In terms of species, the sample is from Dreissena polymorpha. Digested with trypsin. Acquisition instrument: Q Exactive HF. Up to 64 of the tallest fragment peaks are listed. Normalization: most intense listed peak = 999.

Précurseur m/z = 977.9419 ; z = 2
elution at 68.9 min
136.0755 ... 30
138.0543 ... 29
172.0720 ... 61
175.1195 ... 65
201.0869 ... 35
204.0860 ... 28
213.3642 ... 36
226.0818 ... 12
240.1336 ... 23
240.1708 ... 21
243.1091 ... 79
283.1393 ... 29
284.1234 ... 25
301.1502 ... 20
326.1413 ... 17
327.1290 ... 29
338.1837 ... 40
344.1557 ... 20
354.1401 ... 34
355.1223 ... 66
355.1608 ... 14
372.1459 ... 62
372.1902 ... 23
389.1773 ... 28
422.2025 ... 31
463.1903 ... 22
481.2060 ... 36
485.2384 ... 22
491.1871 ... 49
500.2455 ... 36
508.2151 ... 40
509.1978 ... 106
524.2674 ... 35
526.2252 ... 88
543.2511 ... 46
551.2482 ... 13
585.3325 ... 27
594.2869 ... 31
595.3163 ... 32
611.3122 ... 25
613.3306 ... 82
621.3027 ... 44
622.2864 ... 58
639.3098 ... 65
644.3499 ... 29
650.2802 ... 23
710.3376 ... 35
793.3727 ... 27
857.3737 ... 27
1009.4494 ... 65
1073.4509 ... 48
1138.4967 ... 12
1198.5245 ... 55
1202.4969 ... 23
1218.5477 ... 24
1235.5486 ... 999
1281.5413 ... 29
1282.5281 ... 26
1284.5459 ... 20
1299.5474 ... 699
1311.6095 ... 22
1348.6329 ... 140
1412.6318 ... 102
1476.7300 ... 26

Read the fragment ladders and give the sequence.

The precursor is at m/z 977.9419, its charge is 2+, and its neutral mass is 1953.869 Da.

y ladder, starting at 19.018 for water plus a proton, read from the C-terminus:
y1 175.1195: +156.1017 = R
y2 338.1837: +163.0642 = Y
y3 524.2674: +186.0837 = W
y4 710.3376: +186.0702 = W
y5 857.3737: +147.0361 = M(+15.99)
y7 1073.4509: +216.0772 = a gap consistent with D + T, or E + S
y8 1202.4969: +129.0460 = E
y9 1299.5474: +97.0505 = P
y10 1412.6318: +113.0844 = L/I
Difference between MH+ and the last y ion: 542.24 = a gap of unknown composition

In the b series, reading runs from the N-terminus and begins at a proton (1.007):
b2 172.0720: +171.0647 = a gap consistent with G + N
b3 243.1091: +71.0371 = A
b4 372.1459: +129.0368 = E
b5 543.2511: +171.1052 = K(+43.01)

Result: <gap 171.0647>AEK[Carbamyl]LPE<gap 216.0772>M[Oxidation]WWYR, incomplete where a mass is shown. Mass does not tell L from I, so L stands for either.

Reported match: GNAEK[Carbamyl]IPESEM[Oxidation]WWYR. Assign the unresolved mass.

GN accounts for the 171.0647 gap (calc. 171.064).
SE accounts for the 216.0772 gap (calc. 216.075).
The whole peptide comes to 1953.868 Da, against 1953.869 measured.

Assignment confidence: 90%
Peaks accounted for: 1235.5486 -> y9-CH4SO; 1299.5474 -> y9; 1348.6329 -> y10-CH4SO; 1412.6318 -> y10; 526.2252 -> b5-NH3; 243.1091 -> b3; 355.1223 -> b4-NH3; 175.1195 -> y1; 1009.4494 -> y7-CH4SO; 639.3098 -> b6-NH3; 372.1459 -> b4; 172.0720 -> b2; 1073.4509 -> y7; 543.2511 -> b5; 338.1837 -> y2; 201.0869 -> int AE; 524.2674 -> y3; 710.3376 -> y4; 354.1401 -> b4-H2O; 136.0755 -> Y immonium; 283.1393 -> int EK[Carbamyl]-H2O; 1281.5413 -> y9-H2O; 857.3737 -> y5; 1282.5281 -> y9-NH3; 650.2802 -> y9++; 1202.4969 -> y8; 372.1902 -> int AEK[Carbamyl]; 485.2384 -> b9++; 344.1557 -> a4; 301.1502 -> int EK[Carbamyl]; 226.0818 -> b3-NH3; 1138.4967 -> y8-CH4SO